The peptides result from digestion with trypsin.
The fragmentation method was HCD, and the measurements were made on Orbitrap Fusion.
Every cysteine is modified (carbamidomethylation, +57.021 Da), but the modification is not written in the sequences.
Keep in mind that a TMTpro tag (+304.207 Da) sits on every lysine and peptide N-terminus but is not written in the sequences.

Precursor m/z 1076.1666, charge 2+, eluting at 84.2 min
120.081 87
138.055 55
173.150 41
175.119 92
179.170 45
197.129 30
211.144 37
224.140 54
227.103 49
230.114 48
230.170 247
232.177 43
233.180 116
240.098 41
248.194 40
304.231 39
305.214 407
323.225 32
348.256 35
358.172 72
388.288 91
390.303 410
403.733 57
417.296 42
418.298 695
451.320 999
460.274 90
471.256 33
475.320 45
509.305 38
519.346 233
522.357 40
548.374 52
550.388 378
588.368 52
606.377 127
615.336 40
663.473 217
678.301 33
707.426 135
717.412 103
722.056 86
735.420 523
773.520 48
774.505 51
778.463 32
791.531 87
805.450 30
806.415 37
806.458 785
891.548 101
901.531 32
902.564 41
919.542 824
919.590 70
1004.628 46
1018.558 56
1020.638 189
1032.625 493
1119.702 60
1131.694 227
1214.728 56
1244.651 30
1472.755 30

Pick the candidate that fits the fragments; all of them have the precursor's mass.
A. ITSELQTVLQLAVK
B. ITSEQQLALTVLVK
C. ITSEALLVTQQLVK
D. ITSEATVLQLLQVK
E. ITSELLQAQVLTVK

C = ITSEALLVTQQLVK. Matching b and y ions: 6 for A, 7 for B, 15 for C, 8 for D and 6 for E.

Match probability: 0.99
Fragment ions: TQ internal at 230.114; whole tag at 305.214; TQQ internal at 358.172; a1 at 390.303; b1 at 418.298; y1 at 451.320; TQQL internal at 471.256; b2 at 519.346; y2 at 550.388; b3-H2O at 588.368; b3 at 606.377; y3 at 663.473; a4 at 707.426; b4-H2O at 717.412; b4 at 735.420; y4-H2O at 773.520; y4-NH3 at 774.505; a5 at 778.463; y4 at 791.531; b5 at 806.458; a6 at 891.548; b6-H2O at 901.531; y5-NH3 at 902.564; b6 at 919.542; y5 at 919.590; a7 at 1004.628; y6 at 1020.638; b7 at 1032.625; y7 at 1119.702; b8 at 1131.694; b9-H2O at 1214.728